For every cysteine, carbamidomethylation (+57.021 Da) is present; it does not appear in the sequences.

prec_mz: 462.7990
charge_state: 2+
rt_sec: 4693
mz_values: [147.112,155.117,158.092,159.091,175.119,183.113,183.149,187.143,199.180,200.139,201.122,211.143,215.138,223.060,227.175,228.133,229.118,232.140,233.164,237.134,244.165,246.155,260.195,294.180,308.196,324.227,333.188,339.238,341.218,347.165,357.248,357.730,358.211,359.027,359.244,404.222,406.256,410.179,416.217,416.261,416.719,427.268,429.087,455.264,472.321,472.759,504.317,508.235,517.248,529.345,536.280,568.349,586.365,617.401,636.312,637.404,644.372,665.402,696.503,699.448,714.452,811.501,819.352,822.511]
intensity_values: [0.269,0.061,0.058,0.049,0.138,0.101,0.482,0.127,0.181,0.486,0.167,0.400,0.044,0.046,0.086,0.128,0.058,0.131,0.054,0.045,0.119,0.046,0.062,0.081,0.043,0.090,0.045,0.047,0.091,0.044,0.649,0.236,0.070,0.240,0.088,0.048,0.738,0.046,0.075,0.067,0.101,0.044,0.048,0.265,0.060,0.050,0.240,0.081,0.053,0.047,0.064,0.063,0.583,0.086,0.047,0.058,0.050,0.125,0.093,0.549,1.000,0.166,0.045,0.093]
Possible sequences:
1. IPPLFPIK	99%
Share of listed intensity explained: 50% | Backbone bonds with an ion: 7 of 7 | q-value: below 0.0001 | Order not fixed by the main ion series: none
Peak labels: 147.112 -> y_1; 183.149 -> a_2; 211.143 -> b_2; 260.195 -> y_2; 308.196 -> b_3; 339.238 -> y_3-H2O; 357.248 -> y_3; 357.730 -> y_6 2+; 358.211 -> PLF internal; 406.256 -> y_7 2+; 455.264 -> PPLF internal; 504.317 -> y_4; 568.349 -> b_5; 617.401 -> y_5; 637.404 -> a_6; 665.402 -> b_6; 714.452 -> y_6; 811.501 -> y_7

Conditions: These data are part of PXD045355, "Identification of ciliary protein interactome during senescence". Sample from Homo sapiens. The digest was prepared with trypsin. Instrument of acquisition: Q Exactive.